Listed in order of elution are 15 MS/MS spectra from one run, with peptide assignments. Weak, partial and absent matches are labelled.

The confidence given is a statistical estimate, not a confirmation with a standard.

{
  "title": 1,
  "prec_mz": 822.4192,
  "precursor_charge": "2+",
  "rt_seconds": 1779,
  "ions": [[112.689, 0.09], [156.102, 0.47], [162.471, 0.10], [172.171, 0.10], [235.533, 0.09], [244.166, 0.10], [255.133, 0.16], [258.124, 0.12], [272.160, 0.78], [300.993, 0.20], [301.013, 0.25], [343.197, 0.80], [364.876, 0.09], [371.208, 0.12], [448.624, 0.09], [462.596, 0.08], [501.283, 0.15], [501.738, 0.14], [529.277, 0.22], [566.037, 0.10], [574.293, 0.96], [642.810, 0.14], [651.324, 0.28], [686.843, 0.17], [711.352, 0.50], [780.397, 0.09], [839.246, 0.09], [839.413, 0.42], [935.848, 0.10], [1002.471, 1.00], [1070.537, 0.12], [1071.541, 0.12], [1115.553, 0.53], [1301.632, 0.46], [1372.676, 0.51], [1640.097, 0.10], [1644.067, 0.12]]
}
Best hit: AK[Lactyl]AWLYQHPQSSR 90%
Explained intensity: 78% | Bonds covered: 7 of 12
Explained peaks:
ion	m/z
a2	244.17
b2-NH3	255.13
int AW	258.12
b2	272.16
b3	343.20
int AWL	371.21
a4	501.28
y8(2+)	501.74
b4	529.28
y5	574.29
y10-NH3(2+)	642.81
y10(2+)	651.32
y11(2+)	686.84
y6	711.35
y7	839.41
y8	1002.47
b8	1070.54
b8+i	1071.54
y9	1115.55
y10	1301.63
y11	1372.68

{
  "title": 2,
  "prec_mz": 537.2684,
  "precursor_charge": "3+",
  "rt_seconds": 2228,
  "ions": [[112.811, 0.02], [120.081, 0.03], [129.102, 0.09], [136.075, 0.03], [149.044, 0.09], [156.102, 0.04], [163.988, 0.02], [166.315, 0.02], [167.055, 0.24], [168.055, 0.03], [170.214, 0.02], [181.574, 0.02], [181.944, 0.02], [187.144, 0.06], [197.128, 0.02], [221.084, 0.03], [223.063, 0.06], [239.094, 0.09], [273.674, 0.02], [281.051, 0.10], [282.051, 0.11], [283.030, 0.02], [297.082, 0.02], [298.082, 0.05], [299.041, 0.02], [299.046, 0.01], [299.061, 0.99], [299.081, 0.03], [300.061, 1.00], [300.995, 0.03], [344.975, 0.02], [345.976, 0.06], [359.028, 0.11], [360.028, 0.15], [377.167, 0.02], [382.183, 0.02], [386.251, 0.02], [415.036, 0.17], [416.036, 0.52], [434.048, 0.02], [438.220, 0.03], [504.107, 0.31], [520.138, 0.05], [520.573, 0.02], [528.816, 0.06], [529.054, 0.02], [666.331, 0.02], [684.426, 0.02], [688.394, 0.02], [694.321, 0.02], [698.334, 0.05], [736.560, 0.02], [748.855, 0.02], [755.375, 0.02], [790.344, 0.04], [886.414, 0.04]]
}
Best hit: ITAAVMHMGGM[Oxidation]K[Lactyl]FK 30% / ITAAVMHMGGM[Oxidation]KFK[Lactyl] 5% / something unlisted 65%
The doubt is over which residue is modified.
Explained peaks, assuming the first:
ion	m/z
F immonium	120.08
y1-H2O	129.10
a2	187.14
b2-H2O	197.13
y12-CH4SO(2+)	666.33
y12(2+)	698.33
y13(2+)	748.86
y6	755.38
y7	886.41

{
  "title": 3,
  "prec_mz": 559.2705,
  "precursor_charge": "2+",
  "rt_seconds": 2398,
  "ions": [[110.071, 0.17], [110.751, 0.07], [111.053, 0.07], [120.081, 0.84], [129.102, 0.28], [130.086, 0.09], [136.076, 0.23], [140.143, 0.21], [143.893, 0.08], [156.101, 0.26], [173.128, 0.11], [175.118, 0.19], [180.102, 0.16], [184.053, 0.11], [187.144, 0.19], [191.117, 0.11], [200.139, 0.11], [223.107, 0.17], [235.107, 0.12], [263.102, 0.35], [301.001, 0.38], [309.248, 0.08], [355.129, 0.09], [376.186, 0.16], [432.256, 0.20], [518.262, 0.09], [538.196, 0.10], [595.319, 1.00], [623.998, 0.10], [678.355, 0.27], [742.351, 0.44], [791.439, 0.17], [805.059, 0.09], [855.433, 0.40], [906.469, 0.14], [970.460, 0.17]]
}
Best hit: FDLM[Oxidation]YGK[Lactyl]R 90%
Explained intensity: 60% | Bonds covered: 6 of 7
Explained peaks:
ion	m/z
F immonium	120.08
Y immonium	136.08
y1	175.12
a2	235.11
b2	263.10
b3	376.19
y3	432.26
y4	595.32
y5-CH4SO	678.36
y5	742.35
y6-CH4SO	791.44
y6	855.43
y7-CH4SO	906.47
y7	970.46

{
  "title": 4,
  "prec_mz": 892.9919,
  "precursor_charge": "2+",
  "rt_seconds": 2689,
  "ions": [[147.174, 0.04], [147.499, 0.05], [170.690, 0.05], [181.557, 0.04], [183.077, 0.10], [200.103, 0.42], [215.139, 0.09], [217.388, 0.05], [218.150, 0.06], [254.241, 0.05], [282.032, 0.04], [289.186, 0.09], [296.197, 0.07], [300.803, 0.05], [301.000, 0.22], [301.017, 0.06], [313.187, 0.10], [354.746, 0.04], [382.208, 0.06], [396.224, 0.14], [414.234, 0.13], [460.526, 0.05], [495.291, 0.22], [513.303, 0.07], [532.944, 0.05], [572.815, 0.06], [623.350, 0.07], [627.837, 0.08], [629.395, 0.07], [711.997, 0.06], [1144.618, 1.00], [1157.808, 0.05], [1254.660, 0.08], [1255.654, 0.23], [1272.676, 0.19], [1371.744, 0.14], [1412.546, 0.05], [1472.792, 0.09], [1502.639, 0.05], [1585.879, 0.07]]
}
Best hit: AQLTVQPK[Carboxymethyl]SDNLLTAK 35% / something unlisted 65%
Explained peaks:
ion	m/z
b2-NH3	183.08
b2	200.10
int LT	215.14
y2	218.15
b3	313.19
b4-H2O	396.22
b4	414.23
b5-H2O	495.29
b5	513.30
y10(2+)	572.82
b6-H2O	623.35
y11-H2O(2+)	627.84
y10	1144.62
y11-H2O	1254.66
y11-NH3	1255.65
y11	1272.68
y12	1371.74
y13	1472.79
y14	1585.88

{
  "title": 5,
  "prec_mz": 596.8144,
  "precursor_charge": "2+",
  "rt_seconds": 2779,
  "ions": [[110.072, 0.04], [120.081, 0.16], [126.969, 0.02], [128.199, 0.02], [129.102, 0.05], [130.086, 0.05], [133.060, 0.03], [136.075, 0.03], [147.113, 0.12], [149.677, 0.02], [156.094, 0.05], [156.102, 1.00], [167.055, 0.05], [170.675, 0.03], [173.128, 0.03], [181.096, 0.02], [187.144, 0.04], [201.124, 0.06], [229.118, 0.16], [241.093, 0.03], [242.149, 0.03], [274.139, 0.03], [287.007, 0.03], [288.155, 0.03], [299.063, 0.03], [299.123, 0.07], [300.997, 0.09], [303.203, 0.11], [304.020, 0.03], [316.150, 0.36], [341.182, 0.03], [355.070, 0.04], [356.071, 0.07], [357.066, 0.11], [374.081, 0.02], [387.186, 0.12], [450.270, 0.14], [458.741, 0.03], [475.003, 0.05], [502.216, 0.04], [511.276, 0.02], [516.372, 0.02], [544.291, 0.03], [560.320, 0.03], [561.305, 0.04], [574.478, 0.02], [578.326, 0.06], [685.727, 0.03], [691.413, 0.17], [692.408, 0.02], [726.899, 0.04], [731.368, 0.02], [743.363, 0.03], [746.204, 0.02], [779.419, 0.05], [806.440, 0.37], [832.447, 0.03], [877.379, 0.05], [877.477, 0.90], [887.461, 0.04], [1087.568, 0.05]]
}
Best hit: DK[Lactyl]ADLQFGVK 90%
Explained intensity: 56% | Bonds covered: 7 of 9
Explained peaks:
ion	m/z
F immonium	120.08
y1-H2O	129.10
y1-NH3	130.09
y1	147.11
int DL-CO	201.12
int DL	229.12
int LQ	242.15
a2	288.16
b2-NH3	299.12
y3	303.20
b2	316.15
b3	387.19
y4	450.27
b4	502.22
y5-NH3	561.31
y5	578.33
y6	691.41
b6	743.36
y7	806.44
y8	877.48

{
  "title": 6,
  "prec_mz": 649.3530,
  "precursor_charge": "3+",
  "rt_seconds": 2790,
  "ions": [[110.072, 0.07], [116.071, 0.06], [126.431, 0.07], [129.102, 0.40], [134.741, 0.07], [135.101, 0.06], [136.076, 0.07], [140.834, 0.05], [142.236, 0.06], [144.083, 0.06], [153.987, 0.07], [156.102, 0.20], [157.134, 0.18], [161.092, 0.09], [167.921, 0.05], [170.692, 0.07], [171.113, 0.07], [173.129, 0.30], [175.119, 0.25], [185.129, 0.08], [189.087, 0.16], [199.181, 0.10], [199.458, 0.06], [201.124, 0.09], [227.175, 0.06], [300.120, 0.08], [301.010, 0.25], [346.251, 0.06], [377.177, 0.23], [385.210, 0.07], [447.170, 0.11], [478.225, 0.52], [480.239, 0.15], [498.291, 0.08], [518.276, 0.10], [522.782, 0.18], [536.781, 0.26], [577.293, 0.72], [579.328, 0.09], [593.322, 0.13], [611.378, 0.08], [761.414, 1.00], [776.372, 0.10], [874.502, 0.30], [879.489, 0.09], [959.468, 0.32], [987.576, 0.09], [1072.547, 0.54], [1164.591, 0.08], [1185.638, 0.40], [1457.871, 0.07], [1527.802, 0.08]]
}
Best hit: STEEKPSK[Lactyl]LLIAVTSDR 90%
Explained intensity: 73% | Bonds covered: 9 of 16
Explained peaks:
ion	m/z
int IA-CO	157.13
a2	161.09
int AV	171.11
int VT-CO	173.13
y1	175.12
int IA	185.13
b2	189.09
int LL-CO	199.18
int VT	201.12
int LL	227.18
b3-H2O	300.12
y3	377.18
int PSK[Lactyl]	385.21
b4	447.17
y4	478.23
b8(2+)	480.24
int PSK[Lactyl]L	498.29
b9(2+)	536.78
y5	577.29
b10(2+)	593.32
int PSK[Lactyl]LL	611.38
y7	761.41
y8	874.50
y15(2+)	879.49
b8	959.47
y9	987.58
b9	1072.55
b10	1185.64

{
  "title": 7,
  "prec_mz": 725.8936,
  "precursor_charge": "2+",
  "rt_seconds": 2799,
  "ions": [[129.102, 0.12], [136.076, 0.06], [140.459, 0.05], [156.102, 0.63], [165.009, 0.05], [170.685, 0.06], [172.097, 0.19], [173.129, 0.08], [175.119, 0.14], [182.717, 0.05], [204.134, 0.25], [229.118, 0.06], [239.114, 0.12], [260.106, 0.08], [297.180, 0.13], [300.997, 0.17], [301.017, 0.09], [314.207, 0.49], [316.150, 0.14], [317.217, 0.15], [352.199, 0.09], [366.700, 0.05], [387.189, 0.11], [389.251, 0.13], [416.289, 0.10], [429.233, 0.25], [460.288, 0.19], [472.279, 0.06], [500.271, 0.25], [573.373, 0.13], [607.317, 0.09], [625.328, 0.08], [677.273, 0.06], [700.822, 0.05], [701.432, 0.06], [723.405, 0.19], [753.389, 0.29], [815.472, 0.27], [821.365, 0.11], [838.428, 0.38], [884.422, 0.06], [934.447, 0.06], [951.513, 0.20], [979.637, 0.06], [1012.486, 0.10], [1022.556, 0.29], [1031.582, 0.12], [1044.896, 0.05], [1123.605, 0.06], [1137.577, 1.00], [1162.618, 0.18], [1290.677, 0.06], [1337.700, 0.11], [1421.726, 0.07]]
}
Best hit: IK[Lactyl]DAIDSGYVIGK 90%
Explained intensity: 51% | Bonds covered: 9 of 12
Explained peaks:
ion	m/z
y1-H2O	129.10
Y immonium	136.08
y2	204.13
int ID	229.12
b2-NH3	297.18
b2	314.21
int K[Lactyl]D	316.15
y3	317.22
int K[Lactyl]DA	387.19
y4	416.29
b3	429.23
a4	472.28
b4	500.27
y7	723.41
y8	838.43
y9	951.51
y10	1022.56
y11	1137.58
y12	1337.70

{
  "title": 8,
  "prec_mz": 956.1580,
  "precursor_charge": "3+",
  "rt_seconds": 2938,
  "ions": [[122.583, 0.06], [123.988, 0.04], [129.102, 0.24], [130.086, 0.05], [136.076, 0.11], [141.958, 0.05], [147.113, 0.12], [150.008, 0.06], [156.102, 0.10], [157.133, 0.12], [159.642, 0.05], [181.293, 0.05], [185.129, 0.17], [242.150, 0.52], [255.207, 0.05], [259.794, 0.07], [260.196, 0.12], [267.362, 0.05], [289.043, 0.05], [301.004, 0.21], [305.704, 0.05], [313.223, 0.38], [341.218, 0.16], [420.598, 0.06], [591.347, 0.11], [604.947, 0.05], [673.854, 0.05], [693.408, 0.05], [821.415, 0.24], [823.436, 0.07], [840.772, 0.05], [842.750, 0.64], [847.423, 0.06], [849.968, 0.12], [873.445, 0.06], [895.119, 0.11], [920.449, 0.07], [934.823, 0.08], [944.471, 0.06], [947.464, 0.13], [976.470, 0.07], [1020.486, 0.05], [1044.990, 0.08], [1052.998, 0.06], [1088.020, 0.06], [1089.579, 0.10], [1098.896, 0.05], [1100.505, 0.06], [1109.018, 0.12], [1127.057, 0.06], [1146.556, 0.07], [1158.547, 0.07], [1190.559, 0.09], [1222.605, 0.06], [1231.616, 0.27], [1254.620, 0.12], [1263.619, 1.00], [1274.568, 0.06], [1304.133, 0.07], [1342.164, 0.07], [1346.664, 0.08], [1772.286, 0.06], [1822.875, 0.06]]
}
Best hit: ALGVPLVEHQTDLM[Oxidation]K[Lactyl]GEHMTPAYLK 90%
Explained intensity: 56% | Bonds covered: 14 of 24
Explained peaks:
ion	m/z
y1-H2O	129.10
y1-NH3	130.09
Y immonium	136.08
y1	147.11
a2	157.13
b2	185.13
b3	242.15
y2	260.20
a4	313.22
b4	341.22
y5	591.35
y7	823.44
prec-CH4SO(3+)	934.82
b19(2+)	1088.02
y18-NH3(2+)	1100.51
y18(2+)	1109.02
y10	1146.56
y19(2+)	1158.55
b22(2+)	1222.61
y21-CH4SO(2+)	1231.62
y21-H2O(2+)	1254.62
y21(2+)	1263.62
b23(2+)	1304.13
y11	1346.66
y15	1822.88

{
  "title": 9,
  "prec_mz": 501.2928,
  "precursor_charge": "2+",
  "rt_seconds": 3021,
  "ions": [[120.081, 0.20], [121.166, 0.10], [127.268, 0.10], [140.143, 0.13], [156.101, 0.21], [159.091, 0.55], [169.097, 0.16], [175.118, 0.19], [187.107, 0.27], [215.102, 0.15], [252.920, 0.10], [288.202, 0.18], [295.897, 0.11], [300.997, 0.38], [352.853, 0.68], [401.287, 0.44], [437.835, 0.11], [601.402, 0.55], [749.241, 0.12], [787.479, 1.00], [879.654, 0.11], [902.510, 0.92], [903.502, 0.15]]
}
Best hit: VDWK[Lactyl]IIR 90%
Explained intensity: 62% | Bonds covered: 6 of 6
Explained peaks:
ion	m/z
W immonium	159.09
y1	175.12
a2	187.11
b2	215.10
y2	288.20
y3	401.29
y4	601.40
y5	787.48
y6	902.51

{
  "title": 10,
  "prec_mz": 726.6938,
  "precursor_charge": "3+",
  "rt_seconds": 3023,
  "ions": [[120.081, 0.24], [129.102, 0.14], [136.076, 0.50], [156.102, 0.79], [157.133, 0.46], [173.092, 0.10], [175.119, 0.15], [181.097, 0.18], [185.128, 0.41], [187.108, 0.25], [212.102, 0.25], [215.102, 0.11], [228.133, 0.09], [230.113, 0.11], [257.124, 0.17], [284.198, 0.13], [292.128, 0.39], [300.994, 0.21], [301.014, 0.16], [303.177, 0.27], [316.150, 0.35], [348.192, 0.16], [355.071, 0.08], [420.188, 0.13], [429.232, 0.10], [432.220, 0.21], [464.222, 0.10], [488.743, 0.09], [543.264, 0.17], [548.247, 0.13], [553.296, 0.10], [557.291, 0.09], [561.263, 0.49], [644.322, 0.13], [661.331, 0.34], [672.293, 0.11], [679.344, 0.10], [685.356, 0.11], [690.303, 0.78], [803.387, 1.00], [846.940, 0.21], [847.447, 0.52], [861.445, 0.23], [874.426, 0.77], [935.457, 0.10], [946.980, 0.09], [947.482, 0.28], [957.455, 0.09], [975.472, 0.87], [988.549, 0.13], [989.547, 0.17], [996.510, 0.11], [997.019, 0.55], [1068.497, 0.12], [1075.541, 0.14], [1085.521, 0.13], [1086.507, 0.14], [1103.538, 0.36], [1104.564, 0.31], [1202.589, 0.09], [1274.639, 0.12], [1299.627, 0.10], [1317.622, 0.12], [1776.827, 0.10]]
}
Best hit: YQQQLK[Lactyl]DVQTALEEEQR 90%
Explained intensity: 68% | Bonds covered: 15 of 16
Explained peaks:
ion	m/z
Y immonium	136.08
int AL-CO	157.13
int TA	173.09
y1	175.12
int AL	185.13
int DV-CO	187.11
int QT-H2O	212.10
int DV	215.10
int VQ	228.13
int QT	230.11
int QQ	257.12
b2	292.13
y2	303.18
int K[Lactyl]D	316.15
b3	420.19
int LK[Lactyl]D	429.23
y3	432.22
b7(2+)	488.74
y9-H2O(2+)	543.26
b4	548.25
int QLK[Lactyl]D	557.29
y4	561.26
b10-NH3(2+)	644.32
b5	661.33
y5-H2O	672.29
b11-H2O(2+)	679.34
y5	690.30
y6	803.39
b6	861.45
y7	874.43
y15-NH3(2+)	935.46
y8-H2O	957.46
y8	975.47
b8	1075.54
y9-H2O	1085.52
y9-NH3	1086.51
y9	1103.54
y10	1202.59
y11-H2O	1299.63
y11	1317.62

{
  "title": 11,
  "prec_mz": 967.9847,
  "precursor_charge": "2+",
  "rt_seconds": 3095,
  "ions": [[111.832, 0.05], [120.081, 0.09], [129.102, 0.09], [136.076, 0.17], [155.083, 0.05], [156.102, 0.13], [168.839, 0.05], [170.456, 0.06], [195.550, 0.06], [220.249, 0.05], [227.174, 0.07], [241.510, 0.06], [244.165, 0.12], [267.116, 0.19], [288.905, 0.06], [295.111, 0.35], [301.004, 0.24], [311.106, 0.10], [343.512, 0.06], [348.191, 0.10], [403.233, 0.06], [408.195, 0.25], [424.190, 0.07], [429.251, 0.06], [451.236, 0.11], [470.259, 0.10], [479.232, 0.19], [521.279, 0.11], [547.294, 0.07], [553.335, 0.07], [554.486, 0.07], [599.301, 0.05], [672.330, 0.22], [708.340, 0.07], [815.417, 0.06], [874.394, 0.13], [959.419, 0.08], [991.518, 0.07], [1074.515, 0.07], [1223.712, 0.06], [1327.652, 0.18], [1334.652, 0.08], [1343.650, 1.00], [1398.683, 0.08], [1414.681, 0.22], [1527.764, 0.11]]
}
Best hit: YMILAPATM[Oxidation]QK[Lactyl]EPEPK 90%
Explained intensity: 55% | Bonds covered: 8 of 15
Explained peaks:
ion	m/z
y1-H2O	129.10
Y immonium	136.08
int IL	227.17
y2	244.17
a2	267.12
b2	295.11
b3	408.20
int MILA	429.25
y4	470.26
b4	521.28
y5	599.30
y11(2+)	672.33
y8	1074.52
y11	1343.65
y12	1414.68
y13	1527.76

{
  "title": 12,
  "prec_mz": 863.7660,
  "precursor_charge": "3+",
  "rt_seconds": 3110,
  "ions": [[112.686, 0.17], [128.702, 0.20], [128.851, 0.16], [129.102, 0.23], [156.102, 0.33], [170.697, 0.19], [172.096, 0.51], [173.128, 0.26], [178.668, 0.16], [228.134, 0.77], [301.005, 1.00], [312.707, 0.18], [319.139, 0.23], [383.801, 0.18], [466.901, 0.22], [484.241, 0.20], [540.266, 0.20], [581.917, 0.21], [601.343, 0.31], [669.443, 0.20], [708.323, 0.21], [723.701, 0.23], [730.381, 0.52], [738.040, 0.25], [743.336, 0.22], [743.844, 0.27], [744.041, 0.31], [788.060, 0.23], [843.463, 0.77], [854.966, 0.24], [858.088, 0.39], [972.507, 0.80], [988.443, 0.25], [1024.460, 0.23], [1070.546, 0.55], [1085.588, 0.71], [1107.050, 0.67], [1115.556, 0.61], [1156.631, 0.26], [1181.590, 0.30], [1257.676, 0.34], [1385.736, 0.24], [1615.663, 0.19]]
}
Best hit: SHEFLEGTSK[hydroxyisobutyryl]Q[Deamidated]TAIEIEQLNAR as its M+1 isotope 25% / SHEFLEGTSK[hydroxyisobutyryl]QTAIEIEQLNAR as its M+2 isotope 15% / something unlisted 60%
Deamidation and a 13C precursor both add about 1 Da.
Explained peaks, assuming the first:
ion	m/z
y5	601.34
b12-NH3(2+)	708.32
y6	730.38
b6	743.34
b13-NH3(2+)	743.84
y7	843.46
y8	972.51
b9	988.44
y9	1085.59
y10	1156.63
y11	1257.68

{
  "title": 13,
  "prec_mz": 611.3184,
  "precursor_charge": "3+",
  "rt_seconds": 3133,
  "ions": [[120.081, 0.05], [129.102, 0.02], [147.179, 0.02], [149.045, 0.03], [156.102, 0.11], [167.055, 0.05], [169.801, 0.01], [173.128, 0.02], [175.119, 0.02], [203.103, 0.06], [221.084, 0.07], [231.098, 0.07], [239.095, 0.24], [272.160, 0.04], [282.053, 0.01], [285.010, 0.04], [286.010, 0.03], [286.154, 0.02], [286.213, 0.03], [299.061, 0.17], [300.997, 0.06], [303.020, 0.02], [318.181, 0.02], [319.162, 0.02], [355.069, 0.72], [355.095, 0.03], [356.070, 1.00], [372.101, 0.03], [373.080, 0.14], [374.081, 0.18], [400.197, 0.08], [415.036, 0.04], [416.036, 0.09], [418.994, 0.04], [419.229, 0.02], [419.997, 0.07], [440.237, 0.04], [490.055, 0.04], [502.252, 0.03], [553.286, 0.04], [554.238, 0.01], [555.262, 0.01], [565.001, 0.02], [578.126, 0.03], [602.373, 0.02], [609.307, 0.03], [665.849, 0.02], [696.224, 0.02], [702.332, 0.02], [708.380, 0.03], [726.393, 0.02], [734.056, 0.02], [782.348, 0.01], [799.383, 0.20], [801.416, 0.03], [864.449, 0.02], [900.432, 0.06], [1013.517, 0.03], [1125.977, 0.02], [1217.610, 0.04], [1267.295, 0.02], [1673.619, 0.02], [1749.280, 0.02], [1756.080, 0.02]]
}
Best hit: TQ[Deamidated]AK[hydroxyisobutyryl]IGFVTPFDHQR 40% / something unlisted 60%
Explained peaks:
ion	m/z
F immonium	120.08
y1	175.12
a2	203.10
b2	231.10
y2-NH3	286.15
y6(2+)	400.20
y3	440.24
y4	555.26
y5	702.33
y6	799.38
y7	900.43

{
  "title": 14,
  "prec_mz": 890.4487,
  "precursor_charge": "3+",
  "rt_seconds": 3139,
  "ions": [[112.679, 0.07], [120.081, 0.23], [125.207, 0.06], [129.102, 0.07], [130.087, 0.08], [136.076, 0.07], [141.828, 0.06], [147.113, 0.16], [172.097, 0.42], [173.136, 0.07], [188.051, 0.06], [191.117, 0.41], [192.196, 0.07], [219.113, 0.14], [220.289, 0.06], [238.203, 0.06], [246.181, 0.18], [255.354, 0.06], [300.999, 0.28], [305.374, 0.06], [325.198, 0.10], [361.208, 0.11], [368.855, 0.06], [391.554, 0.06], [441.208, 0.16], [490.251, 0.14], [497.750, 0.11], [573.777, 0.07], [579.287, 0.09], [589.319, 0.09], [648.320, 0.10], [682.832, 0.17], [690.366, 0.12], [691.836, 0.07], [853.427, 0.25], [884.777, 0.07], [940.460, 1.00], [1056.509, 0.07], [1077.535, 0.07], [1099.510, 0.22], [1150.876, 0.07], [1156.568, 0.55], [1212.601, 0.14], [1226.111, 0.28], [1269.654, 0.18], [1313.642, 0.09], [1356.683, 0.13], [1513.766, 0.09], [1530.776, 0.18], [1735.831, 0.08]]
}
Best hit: AFPARPENSELTSLK[hydroxyisobutyryl]SYTVEDVK as its M+2 isotope 90%
Explained intensity: 51% | Bonds covered: 13 of 22
Explained peaks:
ion	m/z
F immonium	120.08
y1-H2O	129.10
y1-NH3	130.09
Y immonium	136.08
y1	147.11
a2	191.12
b2	219.11
y2	246.18
int PAR	325.20
y3	361.21
y4	490.25
y5	589.32
b12-H2O(2+)	648.32
y6	690.37
b13-H2O(2+)	691.84
y7	853.43
y8	940.46
b10	1099.51
b11	1212.60
b12	1313.64
b14	1513.77

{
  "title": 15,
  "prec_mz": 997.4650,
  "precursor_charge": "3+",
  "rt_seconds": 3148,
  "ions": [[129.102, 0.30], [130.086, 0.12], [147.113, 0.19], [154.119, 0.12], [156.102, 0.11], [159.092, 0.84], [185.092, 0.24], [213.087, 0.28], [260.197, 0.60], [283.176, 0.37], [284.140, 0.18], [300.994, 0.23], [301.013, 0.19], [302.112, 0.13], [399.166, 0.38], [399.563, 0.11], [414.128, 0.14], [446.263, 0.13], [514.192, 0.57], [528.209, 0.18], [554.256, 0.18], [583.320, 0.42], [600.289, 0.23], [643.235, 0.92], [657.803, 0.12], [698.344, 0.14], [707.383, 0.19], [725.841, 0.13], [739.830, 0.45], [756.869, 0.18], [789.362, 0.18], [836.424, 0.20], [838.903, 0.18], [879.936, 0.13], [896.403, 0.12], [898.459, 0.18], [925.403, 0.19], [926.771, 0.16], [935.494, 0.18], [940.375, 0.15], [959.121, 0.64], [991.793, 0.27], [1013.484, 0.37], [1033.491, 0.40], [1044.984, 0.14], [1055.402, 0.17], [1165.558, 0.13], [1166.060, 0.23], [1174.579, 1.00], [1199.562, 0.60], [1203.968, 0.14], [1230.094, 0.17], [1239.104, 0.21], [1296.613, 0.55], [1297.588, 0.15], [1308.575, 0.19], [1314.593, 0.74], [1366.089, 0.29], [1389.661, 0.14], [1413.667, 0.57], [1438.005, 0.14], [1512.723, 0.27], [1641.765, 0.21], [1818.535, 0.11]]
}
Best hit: DPWDEPGKPNNVEVVDWDK[Lactyl]DHADLK 90%
Explained intensity: 85% | Bonds covered: 19 of 24
Explained peaks:
ion	m/z
y1-H2O	129.10
y1-NH3	130.09
y1	147.11
W immonium	159.09
a2	185.09
b2	213.09
y2	260.20
int PGK	283.18
int PW	284.14
int WD	302.11
b3	399.17
y4	446.26
b4	514.19
int PWDE	528.21
int PNNVE	554.26
y5	583.32
y9(2+)	600.29
b5	643.24
y10(2+)	657.80
y6	698.34
b13(2+)	739.83
y12(2+)	756.87
b14(2+)	789.36
b15(2+)	838.90
b16(2+)	896.40
y7	898.46
b8	925.40
y23(3+)	926.77
y24(3+)	959.12
prec-NH3(3+)	991.79
y8	1013.48
y17(2+)	1033.49
y20-H2O(2+)	1165.56
y20-NH3(2+)	1166.06
y20(2+)	1174.58
y9	1199.56
y21-H2O(2+)	1230.09
y21(2+)	1239.10
y22(2+)	1296.61
y10-NH3	1297.59
b22(2+)	1308.58
y10	1314.59
b23(2+)	1366.09
y23(2+)	1389.66
y11	1413.67
y12	1512.72
y13	1641.77

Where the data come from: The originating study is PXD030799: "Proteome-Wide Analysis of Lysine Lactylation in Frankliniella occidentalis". The sample comes from Frankliniella sp. BIOUG14947-G11. Conditions of this sample: material: whole insect; extract: anti-lactyllysine immunoaffinity enrichment. Proteolytic enzyme: trypsin. Spectra were acquired by HCD fragmentation; the instrument was Q Exactive HF.